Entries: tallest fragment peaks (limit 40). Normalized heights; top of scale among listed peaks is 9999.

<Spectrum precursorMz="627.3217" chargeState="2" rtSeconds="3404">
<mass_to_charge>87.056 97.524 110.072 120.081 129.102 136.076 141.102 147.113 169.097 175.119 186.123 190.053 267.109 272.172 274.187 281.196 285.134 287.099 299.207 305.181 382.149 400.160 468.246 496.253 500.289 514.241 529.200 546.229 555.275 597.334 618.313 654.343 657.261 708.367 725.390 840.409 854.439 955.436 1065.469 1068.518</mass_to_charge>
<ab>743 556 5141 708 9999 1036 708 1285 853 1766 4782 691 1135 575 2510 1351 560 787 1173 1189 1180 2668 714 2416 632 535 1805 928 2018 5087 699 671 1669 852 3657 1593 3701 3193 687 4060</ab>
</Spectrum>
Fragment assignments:
  147.113 y1 +K
  305.181 y3 +GT
  468.246 y4 +Y
  555.275 y5 +S
  654.343 y6 +V
  840.409 y8 +DA
  955.436 y9 +D
  1068.518 y10 +L
  186.123 b2 +GK
  299.207 b3 +L
  129.102 y1-H2O
  169.097 b2-NH3
  281.196 b3-H2O
  618.313 precursor-H2O^2+
  136.076 immonium Y
Interpretation: GKLDDAVSYGTK 99%
Mods: none
Elemental formula: C54H88N14O20
Precursor mass error: -0.9 ppm
Cleavages seen: 8 of 11
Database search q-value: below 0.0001
Observed mass: 1252.629 Da
Residues whose order the peaks leave open: G1-K2, D5-A6, G10-T11
Probably co-isolated: DFHEQPPEVR/2 at m/z 627.30, with y1 175.119, y2 274.187, b3 400.160, b4 529.200, y5 597.334, b5 657.261, y6 725.390, y7 854.439

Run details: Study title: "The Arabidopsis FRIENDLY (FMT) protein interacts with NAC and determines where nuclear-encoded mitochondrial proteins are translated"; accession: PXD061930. Organism of origin: Arabidopsis thaliana. The study asks which proteins are near the Arabidopsis FRIENDLY (FMT) protein during translation, using TurboID proximity labelling. Seedlings expressing Turbo-FMT or the Turbo-YFP control were labelled with biotin, with or without prior cycloheximide to block translation. Biotinylated proteins were purified and identified by LC-MS/MS. Conditions of this sample: material: seedlings; time: 8 days growth, 6 h biotin labelling; medium: liquid medium; extract: streptavidin-purified biotinylated proteins, on-bead trypsin digest. Proteins were cut into peptides with trypsin. Instrument of acquisition: Q Exactive Plus.